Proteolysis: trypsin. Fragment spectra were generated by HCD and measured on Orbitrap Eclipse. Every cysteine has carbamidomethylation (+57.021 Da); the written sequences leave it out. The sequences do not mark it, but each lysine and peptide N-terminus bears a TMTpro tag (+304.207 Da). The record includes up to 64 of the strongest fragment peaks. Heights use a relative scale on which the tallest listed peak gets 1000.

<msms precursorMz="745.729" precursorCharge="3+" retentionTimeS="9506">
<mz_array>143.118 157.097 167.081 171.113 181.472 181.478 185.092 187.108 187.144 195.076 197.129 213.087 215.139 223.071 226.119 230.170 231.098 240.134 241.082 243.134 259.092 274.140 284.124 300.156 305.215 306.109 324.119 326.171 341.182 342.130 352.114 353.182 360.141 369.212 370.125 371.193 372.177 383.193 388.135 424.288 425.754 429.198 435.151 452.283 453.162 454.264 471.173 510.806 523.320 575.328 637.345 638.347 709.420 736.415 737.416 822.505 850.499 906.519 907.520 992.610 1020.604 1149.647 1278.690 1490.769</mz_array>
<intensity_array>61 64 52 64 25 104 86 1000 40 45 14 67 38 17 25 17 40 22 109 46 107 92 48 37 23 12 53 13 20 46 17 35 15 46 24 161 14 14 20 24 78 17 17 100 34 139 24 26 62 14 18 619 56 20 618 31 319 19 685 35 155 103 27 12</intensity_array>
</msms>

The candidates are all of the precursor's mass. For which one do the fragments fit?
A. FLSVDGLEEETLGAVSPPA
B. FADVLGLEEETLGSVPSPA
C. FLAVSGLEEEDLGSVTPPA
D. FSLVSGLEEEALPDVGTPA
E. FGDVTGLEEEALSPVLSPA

The answer is B, FADVLGLEEETLGSVPSPA. The number of matched b and y ions is 3 for A, 12 for B, 4 for C, 2 for D and 3 for E.

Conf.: firm, 99%
Fragment assignments: y2 187.108, y3 274.140, y4 371.193, b1 452.283, b2 523.320, b3 638.347, b4 737.416, b5 850.499, b6 907.520, b7 1020.604, b8 1149.647, b9 1278.690, y4-H2O 353.182, b11-H2O 1490.769, a1 424.288, a4 709.420, a5 822.505, a7 992.610, int(LG-CO) 143.118, int(PS-CO) 157.097, int(PS-H2O) 167.081, int(LG) 171.113, int(PS) 185.092, int(TL-CO) 187.144, int(VP) 197.129, int(ET-H2O) 213.087, int(TL) 215.139, int(ET) 231.098, int(EE-H2O) 241.082, int(LE) 243.134, int(EE) 259.092, int(GLE) 300.156, int(GSVP) 341.182, int(EET-H2O) 342.130, int(EET) 360.141, int(EEE-H2O) 370.125, int(LEE) 372.177, int(EEE) 388.135, int(GLEE) 429.198, tag ion 305.215